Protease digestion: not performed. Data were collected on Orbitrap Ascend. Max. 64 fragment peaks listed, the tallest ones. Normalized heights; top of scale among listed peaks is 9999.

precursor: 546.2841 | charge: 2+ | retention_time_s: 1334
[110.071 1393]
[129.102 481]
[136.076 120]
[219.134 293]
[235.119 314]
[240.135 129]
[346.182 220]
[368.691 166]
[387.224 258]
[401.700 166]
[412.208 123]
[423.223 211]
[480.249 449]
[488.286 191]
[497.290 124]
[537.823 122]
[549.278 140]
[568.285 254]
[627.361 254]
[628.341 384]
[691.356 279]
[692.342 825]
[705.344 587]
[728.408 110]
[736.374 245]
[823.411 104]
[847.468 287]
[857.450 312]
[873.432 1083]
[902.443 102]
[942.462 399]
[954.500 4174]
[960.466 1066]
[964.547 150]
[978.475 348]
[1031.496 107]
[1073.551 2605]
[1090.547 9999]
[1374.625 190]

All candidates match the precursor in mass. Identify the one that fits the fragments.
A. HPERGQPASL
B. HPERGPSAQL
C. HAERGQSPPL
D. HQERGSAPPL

A

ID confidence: 99%
Peaks accounted for: immonium H 110.071; y_2 219.134; b_2 235.119; y_4 387.224; b_7++ 401.700; PERGQ internal 568.285; b_6 705.344; y_7 728.408; y_8 857.450; b_8 873.432; b_9-H2O 942.462; y_9 954.500; b_9 960.466